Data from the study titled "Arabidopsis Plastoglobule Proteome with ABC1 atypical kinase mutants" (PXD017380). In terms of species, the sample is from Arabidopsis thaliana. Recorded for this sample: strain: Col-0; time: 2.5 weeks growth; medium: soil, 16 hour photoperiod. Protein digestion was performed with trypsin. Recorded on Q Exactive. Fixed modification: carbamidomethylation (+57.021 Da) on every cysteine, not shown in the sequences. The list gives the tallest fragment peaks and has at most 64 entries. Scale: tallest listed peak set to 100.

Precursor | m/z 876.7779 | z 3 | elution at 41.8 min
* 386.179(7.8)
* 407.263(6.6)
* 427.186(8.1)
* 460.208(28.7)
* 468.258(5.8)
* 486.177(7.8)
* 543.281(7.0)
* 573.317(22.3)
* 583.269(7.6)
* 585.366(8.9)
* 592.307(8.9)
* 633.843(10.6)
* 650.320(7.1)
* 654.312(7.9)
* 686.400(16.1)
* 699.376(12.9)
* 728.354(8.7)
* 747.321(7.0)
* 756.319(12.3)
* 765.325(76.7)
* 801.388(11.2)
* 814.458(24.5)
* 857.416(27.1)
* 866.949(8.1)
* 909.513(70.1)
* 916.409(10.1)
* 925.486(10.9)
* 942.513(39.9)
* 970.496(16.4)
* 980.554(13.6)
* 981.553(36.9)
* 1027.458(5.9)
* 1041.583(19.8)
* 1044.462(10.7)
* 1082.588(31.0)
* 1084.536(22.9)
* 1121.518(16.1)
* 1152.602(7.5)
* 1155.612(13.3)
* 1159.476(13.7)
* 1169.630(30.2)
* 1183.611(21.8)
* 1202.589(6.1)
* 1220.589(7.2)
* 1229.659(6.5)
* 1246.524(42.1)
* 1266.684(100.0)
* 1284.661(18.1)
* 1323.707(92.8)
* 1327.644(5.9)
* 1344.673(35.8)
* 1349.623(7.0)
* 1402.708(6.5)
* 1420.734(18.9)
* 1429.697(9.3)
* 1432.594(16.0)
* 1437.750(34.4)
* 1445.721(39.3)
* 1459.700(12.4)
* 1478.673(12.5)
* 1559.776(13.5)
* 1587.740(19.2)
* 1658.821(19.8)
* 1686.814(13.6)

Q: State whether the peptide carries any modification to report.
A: Yep: methylation on E14.

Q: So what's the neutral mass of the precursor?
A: (m/z − 1.00728) × 3 = 2627.312 Da.

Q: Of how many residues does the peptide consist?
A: The peptide has 23 residues.

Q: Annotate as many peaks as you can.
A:
mz,ion
386.18,y3-17
543.28,b5
573.32,y5
592.31,b11^2
686.40,y6
814.46,y7
857.42,b8
925.49,y8-17
942.51,y8
970.50,b9
1041.58,y9
1084.54,b10
1155.61,a11
1183.61,b11
1284.66,b12
1327.64,y11-17
1344.67,y11
1445.72,y12
1587.74,b14
1658.82,y14
1686.81,b15

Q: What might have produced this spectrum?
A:
1) GRDTLGQEINVTCE[+14.0157]VQQLLGNNR 90%

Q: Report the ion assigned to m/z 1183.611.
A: mz=1183.611; ion=b11; description=the first 11 residues (GRDTLGQEINV), charge 1+